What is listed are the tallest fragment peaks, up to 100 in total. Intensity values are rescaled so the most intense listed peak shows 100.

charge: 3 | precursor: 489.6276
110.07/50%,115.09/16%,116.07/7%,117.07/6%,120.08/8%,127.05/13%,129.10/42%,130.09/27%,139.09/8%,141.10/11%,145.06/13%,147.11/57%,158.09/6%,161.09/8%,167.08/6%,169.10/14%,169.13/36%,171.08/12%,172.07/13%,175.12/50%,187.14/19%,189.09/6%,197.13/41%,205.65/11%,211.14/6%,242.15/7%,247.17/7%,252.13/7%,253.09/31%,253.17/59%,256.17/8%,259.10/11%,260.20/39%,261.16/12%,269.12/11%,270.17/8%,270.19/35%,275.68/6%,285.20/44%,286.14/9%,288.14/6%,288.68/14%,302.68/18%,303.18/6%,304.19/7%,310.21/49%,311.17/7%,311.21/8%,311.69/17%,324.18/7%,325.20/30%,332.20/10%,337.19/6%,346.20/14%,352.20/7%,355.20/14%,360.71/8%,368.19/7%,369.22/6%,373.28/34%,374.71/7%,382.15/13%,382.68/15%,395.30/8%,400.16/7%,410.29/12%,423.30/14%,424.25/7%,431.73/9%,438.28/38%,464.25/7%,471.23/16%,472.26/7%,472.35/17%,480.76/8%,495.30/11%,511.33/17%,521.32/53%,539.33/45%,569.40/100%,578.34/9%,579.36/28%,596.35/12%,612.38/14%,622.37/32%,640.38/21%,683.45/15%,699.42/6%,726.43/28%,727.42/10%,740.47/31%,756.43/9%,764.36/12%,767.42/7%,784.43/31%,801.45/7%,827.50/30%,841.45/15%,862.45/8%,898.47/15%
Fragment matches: 147.11 y1 +K; 260.20 y2 +L; 373.28 y3 +L; 187.14 y3 2+; 472.35 y4 +V; 569.40 y5 +P; 285.20 y5 2+; 683.45 y6 +N; 740.47 y7 +G; 827.50 y8 +S; 270.19 b2 +LR; 438.28 b4 +PA; 539.33 b5 +T; 270.17 b5 2+; 640.38 b6 +T; 784.43 b8 +SG; 898.47 b9 +N; 129.10 y1-H2O; 130.09 y1-NH3; 253.17 b2-NH3; 175.12 b3-H2O 2+; 521.32 b5-H2O; 261.16 b5-H2O 2+; 622.37 b6-H2O; 311.69 b6-H2O 2+; 355.20 b7-H2O 2+; 410.29 a4; 511.33 a5; 612.38 a6; 756.43 a8; 117.07 internal-SG-CO; 127.05 internal-SG-H2O; 141.10 internal-PA-CO; 145.06 internal-SG; 161.09 internal-TS-CO; 169.10 internal-PA; 169.13 internal-PV-CO; 171.08 internal-TS-H2O; 172.07 internal-GN; 189.09 internal-TS; 197.13 internal-PV; 259.10 internal-SGN; 269.12 internal-GNP; 310.21 internal-PVL; 311.17 internal-NPV; 325.20 internal-RPA; 368.19 internal-GNPV; 423.30 internal-PVLL; 424.25 internal-NPVL
Rank 1: LRPATTSGNPVLLK
Conf.: 0.99
Formula: C65H115N19O19
Calculated mass: 1465.8617 Da
Precursor mass error: -0.5 ppm
Explained intensity: 69%
Cleavages seen: 11 of 13
Protein match: Protease II PtrB (ptrB, A0A0H3C724)
Position in protein: 679-692
Taxon: Caulobacter vibrioides
Further peaks fit a co-eluting peptide: HDFPLPPR/2 at m/z 489.76, with 253.09 b2; 369.22 y3; 400.16 b3; 579.36 y5; 726.43 y6; 841.45 y7

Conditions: Taxonomy: Caulobacter vibrioides. Conditions of this sample: strain: NA1000 derivative; material: cells; extract: anti-FLAG co-immunoprecipitation after formaldehyde crosslinking. Enzyme: trypsin. The mass spectrometer used was Q Exactive Plus, with HCD as the fragmentation method.